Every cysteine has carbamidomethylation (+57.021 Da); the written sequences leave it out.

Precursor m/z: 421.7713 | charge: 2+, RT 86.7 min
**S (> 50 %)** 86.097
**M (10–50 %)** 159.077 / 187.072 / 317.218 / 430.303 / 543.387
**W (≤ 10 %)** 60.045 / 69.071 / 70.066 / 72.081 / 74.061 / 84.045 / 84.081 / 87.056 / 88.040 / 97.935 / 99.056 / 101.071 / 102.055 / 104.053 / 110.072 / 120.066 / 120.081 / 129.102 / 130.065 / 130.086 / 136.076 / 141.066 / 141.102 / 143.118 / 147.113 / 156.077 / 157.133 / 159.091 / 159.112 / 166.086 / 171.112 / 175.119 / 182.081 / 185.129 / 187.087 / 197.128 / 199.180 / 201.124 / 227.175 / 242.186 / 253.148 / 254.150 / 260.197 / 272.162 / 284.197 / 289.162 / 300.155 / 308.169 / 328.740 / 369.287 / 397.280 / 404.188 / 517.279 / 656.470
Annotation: y1 147.113, y2 260.197, y3 317.218, y4 430.303, y5 543.387, y6 656.470, y6++ 328.740, b2 187.072, b3 300.155, y1-H2O 129.102, y1-NH3 130.086, y2-H2O 242.186, a1 88.040, a2 159.077, a3 272.162, internal-LG-CO 143.118, internal-AI-CO 157.133, internal-LG 171.112, internal-AI 185.129, internal-II-CO 199.180, internal-II 227.175, internal-ILG 284.197, internal-IILG 397.280, Imm-K-NH3 84.081, Imm-L/I 86.097
Call: DAIILGLK
Estimated confidence: 0.99
Runners-up: none
Molecular formula: C39H71N9O11
Monoisotopic mass: 841.5273 Da
Precursor error: +0.9 ppm
Backbone bonds with an ion: 6 of 7
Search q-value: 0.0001
Precursor neutral mass: 841.528 Da
Stretches of unproven order: D1-A2

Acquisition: The sample under study is from Nematostella vectensis. The proteins were cleaved with trypsin. The instrument in this experiment was Q Exactive; ions were fragmented by HCD.